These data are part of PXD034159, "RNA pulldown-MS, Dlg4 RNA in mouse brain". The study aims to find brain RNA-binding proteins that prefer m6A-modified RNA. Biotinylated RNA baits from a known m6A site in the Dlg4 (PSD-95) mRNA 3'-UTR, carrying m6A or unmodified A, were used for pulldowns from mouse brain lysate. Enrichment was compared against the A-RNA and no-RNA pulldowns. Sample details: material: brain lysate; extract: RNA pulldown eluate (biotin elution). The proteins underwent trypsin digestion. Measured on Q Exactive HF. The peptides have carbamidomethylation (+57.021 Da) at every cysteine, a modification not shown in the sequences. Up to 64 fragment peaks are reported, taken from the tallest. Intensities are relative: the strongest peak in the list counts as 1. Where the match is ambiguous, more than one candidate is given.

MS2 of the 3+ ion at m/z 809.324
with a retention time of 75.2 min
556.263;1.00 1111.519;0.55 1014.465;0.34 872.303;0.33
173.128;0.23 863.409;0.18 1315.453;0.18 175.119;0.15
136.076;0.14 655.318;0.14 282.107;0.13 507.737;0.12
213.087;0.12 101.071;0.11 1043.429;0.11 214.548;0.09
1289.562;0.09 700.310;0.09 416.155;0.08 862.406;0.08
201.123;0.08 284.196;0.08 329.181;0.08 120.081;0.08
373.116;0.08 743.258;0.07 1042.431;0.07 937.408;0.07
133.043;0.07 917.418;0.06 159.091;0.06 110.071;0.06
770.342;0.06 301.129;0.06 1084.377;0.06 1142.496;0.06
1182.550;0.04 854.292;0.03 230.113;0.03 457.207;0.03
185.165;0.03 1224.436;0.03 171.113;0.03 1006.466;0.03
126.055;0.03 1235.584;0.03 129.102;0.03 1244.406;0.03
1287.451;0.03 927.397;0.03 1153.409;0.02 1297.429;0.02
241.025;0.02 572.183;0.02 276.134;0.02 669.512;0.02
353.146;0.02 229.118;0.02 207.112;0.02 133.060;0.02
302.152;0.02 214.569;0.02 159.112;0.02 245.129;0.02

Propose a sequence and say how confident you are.
- YHDPDDEPDCAPPFDFAFDR (99%)

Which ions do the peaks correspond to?
110.071  imm(H)
120.081  imm(F)
133.043  imm(C(cam))
136.076  imm(Y)
175.119  y1
213.087  int DP
245.129  int PF
301.129  b2
373.116  int PDC
416.155  b3
457.207  int PPFD
507.737  y8(2+)
556.263  y9(2+)
655.318  y5
743.258  b6
770.342  y6
854.292  b7-H2O
872.303  b7
917.418  y7
1014.465  y8
1084.377  b9
1111.519  y9
1182.550  y10
1244.406  b10
1287.451  a11
1297.429  b11-H2O
1315.453  b11

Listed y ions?
y1, y5, y6, y7, y8, y9 and y10.

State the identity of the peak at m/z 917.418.
At m/z 917.418 the ion is y7, which denotes the last 7 residues (FDFAFDR), charge 1+.

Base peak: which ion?
m/z 556.263 is assigned as y9(2+), that is, the last 9 residues (PPFDFAFDR), charge 2+.